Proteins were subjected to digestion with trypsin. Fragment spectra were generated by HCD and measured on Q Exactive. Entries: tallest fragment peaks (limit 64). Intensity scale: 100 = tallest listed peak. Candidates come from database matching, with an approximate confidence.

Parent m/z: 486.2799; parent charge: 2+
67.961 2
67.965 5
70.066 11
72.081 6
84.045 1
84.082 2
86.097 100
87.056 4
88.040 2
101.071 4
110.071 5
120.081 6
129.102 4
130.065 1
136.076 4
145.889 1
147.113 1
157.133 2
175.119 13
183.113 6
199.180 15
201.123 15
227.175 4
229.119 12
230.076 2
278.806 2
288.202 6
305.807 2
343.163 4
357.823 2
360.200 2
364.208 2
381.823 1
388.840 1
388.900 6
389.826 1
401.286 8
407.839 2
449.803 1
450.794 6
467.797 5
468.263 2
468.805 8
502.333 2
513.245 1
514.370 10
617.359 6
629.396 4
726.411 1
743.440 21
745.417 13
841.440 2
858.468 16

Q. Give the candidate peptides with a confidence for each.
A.
1. LDNDLLLR, probability 99%

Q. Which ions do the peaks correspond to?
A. L/I immonium (86.097); N immonium (87.056); D immonium (88.040); y1 (175.119); int(LL-CO) (199.180); a2 (201.123); int(LL) (227.175); b2 (229.119); int(DN) (230.076); y2 (288.202); b3 (343.163); y3 (401.286); y4 (514.370); y5 (629.396); y6-NH3 (726.411); y6 (743.440); y7-NH3 (841.440); y7 (858.468)